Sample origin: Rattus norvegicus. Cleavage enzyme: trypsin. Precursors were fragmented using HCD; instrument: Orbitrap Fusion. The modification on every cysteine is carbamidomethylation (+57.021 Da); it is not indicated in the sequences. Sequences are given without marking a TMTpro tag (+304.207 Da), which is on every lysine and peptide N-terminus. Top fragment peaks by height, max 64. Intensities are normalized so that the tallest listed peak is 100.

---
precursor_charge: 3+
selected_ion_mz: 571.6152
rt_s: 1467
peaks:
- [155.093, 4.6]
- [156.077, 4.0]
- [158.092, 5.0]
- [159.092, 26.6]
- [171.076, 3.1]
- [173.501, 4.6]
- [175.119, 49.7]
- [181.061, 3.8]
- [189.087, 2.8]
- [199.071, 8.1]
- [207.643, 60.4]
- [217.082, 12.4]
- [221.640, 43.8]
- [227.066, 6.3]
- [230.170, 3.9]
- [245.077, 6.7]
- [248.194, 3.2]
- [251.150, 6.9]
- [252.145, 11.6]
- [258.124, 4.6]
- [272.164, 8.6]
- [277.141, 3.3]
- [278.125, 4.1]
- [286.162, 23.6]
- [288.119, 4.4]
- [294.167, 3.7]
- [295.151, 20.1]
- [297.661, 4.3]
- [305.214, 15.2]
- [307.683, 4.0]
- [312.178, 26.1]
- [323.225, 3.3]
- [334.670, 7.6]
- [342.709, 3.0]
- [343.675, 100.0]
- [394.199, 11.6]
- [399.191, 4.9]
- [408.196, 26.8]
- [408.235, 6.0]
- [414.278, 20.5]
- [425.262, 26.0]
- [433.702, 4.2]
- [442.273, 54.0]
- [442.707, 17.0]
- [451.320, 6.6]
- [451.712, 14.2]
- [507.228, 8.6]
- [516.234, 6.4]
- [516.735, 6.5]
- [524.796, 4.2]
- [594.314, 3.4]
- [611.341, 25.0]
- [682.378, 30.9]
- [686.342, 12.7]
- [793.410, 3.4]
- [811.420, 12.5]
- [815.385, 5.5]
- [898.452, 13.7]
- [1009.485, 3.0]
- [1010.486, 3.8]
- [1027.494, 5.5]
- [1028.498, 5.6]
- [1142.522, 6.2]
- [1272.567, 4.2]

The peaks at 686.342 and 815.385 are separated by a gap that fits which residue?
That is a gap of 129.043, so it matches glutamate (E) (residue mass 129.043).

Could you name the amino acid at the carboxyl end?
R (arginine).

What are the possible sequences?
HEDESEAWLHR
Probability: 99%
Not ruled out: n/a

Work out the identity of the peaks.
175.119,y1
312.178,y2
425.262,y3
611.341,y4
682.378,y5
811.420,y6
898.452,y7
1027.494,y8
1142.522,y9
442.273,b1
221.640,b1^2
286.162,b2^2
686.342,b3
343.675,b3^2
815.385,b4
408.196,b4^2
451.712,b5^2
516.234,b6^2
158.092,y1-NH3
294.167,y2-H2O
295.151,y2-NH3
408.235,y3-NH3
594.314,y4-NH3
297.661,y4-NH3^2
793.410,y6-H2O
1009.485,y8-H2O
334.670,b3-H2O^2
399.191,b4-H2O^2
442.707,b5-H2O^2
507.228,b6-H2O^2
414.278,a1
189.087,internal ES-CO
199.071,internal ES-H2O
217.082,internal ES
227.066,internal ED-H2O
245.077,internal ED
251.150,internal LH
258.124,internal AW
288.119,internal SEA
159.092,imm. W
305.214,tag ion
516.735,b6^2 13C
1028.498,y8 13C